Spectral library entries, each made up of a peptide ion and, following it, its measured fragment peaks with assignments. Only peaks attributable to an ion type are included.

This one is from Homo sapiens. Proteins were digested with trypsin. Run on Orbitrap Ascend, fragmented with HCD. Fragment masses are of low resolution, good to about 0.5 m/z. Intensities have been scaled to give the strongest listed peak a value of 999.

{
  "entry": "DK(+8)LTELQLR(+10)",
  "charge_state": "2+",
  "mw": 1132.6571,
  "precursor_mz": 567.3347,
  "mz": [185.17,234.14,252.05,298.13,347.16,365.26,426.18,539.31,558.36,668.47,751.45,769.50,770.44,882.54],
  "ab": [129,229,140,93,152,183,80,187,197,214,201,999,104,690],
  "ann": ["y1","b2-18","b2","y2","b3-18","b3","y3","y4","prec-18^2","y5","y6-18","y6","y6 M+1","y7"]
}
Confidence: high

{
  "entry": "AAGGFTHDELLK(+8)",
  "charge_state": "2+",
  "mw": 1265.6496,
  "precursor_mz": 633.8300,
  "mz": [143.14,155.07,487.22,492.38,534.24,562.83,598.27,624.77,762.55,863.60,999.45,1010.74,1124.57],
  "ab": [250,645,238,293,266,999,710,456,404,464,475,232,284],
  "ann": ["b2","y1","b6-18","y4-18","y9^2","y10^2","y11^2","prec-18^2","y6","y7","b10","y8","y10"]
}
Confidence: high

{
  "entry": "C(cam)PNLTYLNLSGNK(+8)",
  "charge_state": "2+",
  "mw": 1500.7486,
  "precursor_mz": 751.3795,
  "mz": [132.96,136.15,137.08,155.16,241.03,258.09,269.16,326.15,355.08,372.08,373.06,413.22,457.20,467.14,468.20,485.25,526.26,568.27,586.24,622.36,640.38,662.48,671.35,731.33,742.29,753.48,899.50,916.56,959.44,1000.55,1017.57,1130.61,1244.67],
  "ab": [65,59,190,75,117,221,108,140,222,533,60,321,179,57,85,233,175,101,90,66,350,62,189,64,245,373,69,523,63,87,999,339,199],
  "ann": ["a1","Y immonium","y1-18","y1","b2-17","b2","y2","y3","b3-17","b3","b3 M+1","y4","a4","b4-18","b4-17","b4","y5","b5-18","b5","y6-18","y6","y12-18^2","y12^2","b6-18","prec-18^2","y7","y8-17","y8","b8-17","y9-17","y9","y10","y11"]
}
Confidence: high

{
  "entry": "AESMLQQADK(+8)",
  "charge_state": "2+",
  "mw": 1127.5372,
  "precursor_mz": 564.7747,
  "mz": [137.10,155.12,173.05,201.11,270.10,288.13,341.15,421.24,451.29,469.23,555.90,580.31,597.32,692.39,710.47,841.46,928.50],
  "ab": [318,414,499,341,297,165,201,123,199,229,324,251,326,172,654,338,999],
  "ann": ["y1-18","y1","a2","b2","b3-18 or y2","b3","y3","y7^2","y4-18","y4","prec-18^2","y5-17","y5","y6-18","y6","y7","y8"]
}
Confidence: high

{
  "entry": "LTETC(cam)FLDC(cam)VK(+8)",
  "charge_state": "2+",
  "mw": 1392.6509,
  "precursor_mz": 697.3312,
  "mz": [155.12,197.09,215.17,326.18,414.17,427.24,529.24,588.27,624.29,642.39,789.45,949.45,980.57,1050.46,1179.50,1280.63],
  "ab": [93,288,181,107,258,205,230,93,166,321,353,306,999,398,280,245],
  "ann": ["y1","b2-18","b2","b3-18","y3","b4-18","y4","b5-17","y5-18","y5","y6","y7","b8","y8","y9","y10"]
}
Confidence: high